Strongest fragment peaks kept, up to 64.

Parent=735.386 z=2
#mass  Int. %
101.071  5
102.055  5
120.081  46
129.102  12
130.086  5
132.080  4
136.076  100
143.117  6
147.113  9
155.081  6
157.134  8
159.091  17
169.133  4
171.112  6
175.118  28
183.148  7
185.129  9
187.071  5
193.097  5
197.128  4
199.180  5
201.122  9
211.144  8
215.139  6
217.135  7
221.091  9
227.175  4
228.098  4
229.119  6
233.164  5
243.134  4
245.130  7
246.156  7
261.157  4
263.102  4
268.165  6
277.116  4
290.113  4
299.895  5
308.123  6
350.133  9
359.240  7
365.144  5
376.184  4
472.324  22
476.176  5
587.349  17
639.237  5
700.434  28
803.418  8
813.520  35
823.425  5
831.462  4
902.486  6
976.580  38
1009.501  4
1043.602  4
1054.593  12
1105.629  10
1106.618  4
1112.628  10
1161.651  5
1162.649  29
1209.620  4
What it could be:
  SGYGQ(deam)YLLDILAR 99%
Theoretical neutral mass: 1468.7562 Da
Bonds covered: 10 of 12
Precursor neutral mass: 1468.757 Da
Stretches of unproven order: S1-Y3
Interpreted peaks:
  136.076 immonium Y
  976.580 y8
  813.520 y7
  1162.649 y10
  700.434 y6
  175.118 y1
  472.324 y4
  587.349 y5
  1105.629 y9
  201.122 int. LD-CO
  350.133 int. YGQ(deam)
  185.129 int. LA
  221.091 int. GY
  157.134 int. LA-CO
  246.156 y2
  359.240 y3
  229.119 int. LD
  308.123 b3
  199.180 int. LL-CO
  187.071 int. GQ(deam)
  476.176 b5-H2O
  365.144 b4
  639.237 b6-H2O
  193.097 int. GY-CO
  290.113 b3-H2O
  227.175 int. LL

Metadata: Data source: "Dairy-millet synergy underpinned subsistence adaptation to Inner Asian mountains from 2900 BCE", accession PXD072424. Sample conditions: organism: Homo sapiens; material: dental calculus; extract: EDTA demineralization, FASP tryptic digest. Digestion: trypsin. Note that the instrument was Q Exactive HF.